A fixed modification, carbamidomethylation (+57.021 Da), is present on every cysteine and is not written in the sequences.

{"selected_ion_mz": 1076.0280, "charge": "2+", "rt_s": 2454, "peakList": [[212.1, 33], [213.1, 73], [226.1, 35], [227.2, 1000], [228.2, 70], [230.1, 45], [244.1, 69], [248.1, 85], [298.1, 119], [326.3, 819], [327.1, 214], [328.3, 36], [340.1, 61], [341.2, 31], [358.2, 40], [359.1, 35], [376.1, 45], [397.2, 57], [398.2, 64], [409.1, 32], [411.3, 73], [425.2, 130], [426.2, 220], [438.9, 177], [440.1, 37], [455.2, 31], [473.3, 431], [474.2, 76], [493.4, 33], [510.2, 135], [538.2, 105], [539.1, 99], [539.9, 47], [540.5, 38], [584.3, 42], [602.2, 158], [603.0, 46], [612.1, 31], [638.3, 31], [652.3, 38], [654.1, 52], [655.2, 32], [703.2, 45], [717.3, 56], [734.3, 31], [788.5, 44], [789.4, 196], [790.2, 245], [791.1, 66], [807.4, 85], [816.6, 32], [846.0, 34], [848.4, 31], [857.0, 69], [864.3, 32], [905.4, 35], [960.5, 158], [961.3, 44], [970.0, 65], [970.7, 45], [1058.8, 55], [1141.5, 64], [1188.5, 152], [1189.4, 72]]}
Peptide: VLPEVPNDVIDNEDEPQTK, probability 99%
Elemental formula: C92H147N23O36 | Theoretical neutral mass: 2150.0379 Da | Mass error: +1.6 ppm | Intensity explained: 34% | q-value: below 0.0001 | Protein match: Probable spore germination lipoprotein YlaJ (ylaJ, O07634) | Location: 159-177 | Taxon: Bacillus subtilis | Order not shown by the fragments: V1-L2, P3-E4, P6-D8, I10-D11, N12-E13, T18-K19
Peak labels: 213.1 -> b2; 230.1 -> y2-H2O; 248.1 -> y2; 358.2 -> y3-H2O; 376.1 -> y3; 411.3 -> a4; 438.9 -> b4; 455.2 -> y4-H2O; 473.3 -> y4; 474.2 -> y4 isotope; 510.2 -> a5; 538.2 -> b5; 584.3 -> y5-H2O; 602.2 -> y5; 603.0 -> y5 isotope; 717.3 -> y6; 807.4 -> y14++; 857.0 -> y15++; 864.3 -> b8; 960.5 -> y8; 961.3 -> y8 isotope; 970.0 -> y17++; 1188.5 -> y10; 1189.4 -> y10 isotope

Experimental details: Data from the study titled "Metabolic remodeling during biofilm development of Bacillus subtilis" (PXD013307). Organism: Bacillus subtilis subsp. subtilis NCIB 3610 = ATCC 6051 = DSM 10. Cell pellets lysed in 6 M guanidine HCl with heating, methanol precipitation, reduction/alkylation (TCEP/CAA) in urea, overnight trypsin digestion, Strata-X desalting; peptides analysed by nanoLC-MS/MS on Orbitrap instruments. Sample details: strain: NCIB 3610; material: pellicle biofilm cells; time: 32 h. Protease used: trypsin. MS2 fragmentation method: HCD. Fragment m/z values are accurate only to about 0.5.